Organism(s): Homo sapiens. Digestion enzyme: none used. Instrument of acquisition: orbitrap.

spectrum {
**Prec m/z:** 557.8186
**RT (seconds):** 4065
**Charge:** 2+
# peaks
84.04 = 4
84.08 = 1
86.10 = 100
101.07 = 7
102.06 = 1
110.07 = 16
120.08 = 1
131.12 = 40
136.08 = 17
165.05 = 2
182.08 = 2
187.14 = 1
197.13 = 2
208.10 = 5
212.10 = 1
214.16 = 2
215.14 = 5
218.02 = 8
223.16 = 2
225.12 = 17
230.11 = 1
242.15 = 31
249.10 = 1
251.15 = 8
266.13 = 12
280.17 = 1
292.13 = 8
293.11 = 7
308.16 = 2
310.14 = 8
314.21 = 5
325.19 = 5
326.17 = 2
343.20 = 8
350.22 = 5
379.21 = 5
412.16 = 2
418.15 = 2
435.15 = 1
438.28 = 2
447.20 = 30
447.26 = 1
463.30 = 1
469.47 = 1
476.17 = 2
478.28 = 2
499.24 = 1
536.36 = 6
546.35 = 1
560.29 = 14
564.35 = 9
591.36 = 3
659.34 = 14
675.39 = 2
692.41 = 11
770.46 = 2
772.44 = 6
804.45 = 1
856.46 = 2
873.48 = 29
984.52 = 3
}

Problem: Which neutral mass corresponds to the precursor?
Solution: The m/z less the proton mass (1.00728), all multiplied by 2, is 1113.623 Da.

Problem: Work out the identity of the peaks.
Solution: 182.08 [y1 +Y], 310.14 [y2 +Q], 447.20 [y3 +H], 560.29 [y4 +L], 659.34 [y5 +V], 772.44 [y6 +L], 873.48 [y7 +T], 242.15 [b2 +LQ], 343.20 [b3 +T], 292.13 [y2-H2O], 293.11 [y2-NH3], 856.46 [y7-NH3], 984.52 [y8-NH3], 225.12 [b2-NH3], 325.19 [b3-H2O], 326.17 [b3-NH3], 438.28 [b4-H2O], 214.16 [a2], 187.14 [int(TL-CO)], 197.13 [int(TL-H2O)], 212.10 [int(QT-H2O)], 215.14 [int(TL)], 223.16 [int(LH-CO)], 230.11 [int(QT)], 251.15 [int(LH)], 266.13 [int(HQ)], 314.21 [int(TLV)], 350.22 [int(VLH)], 379.21 [int(LHQ)], 463.30 [int(LVLH)], 478.28 [int(VLHQ)], 84.04 [Q-NH3 immonium], 86.10 [L/I immonium], 101.07 [Q immonium], 110.07 [H immonium], 136.08 [Y immonium]

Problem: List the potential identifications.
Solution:
  LQTLVLHQY [99%]

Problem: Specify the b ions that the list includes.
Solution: b2 and b3.

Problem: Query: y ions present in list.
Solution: y1, y2, y3, y4, y5, y6 and y7.

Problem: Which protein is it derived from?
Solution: Multidrug resistance-associated protein 1 (ABCC1, P33527), residues 376 to 384.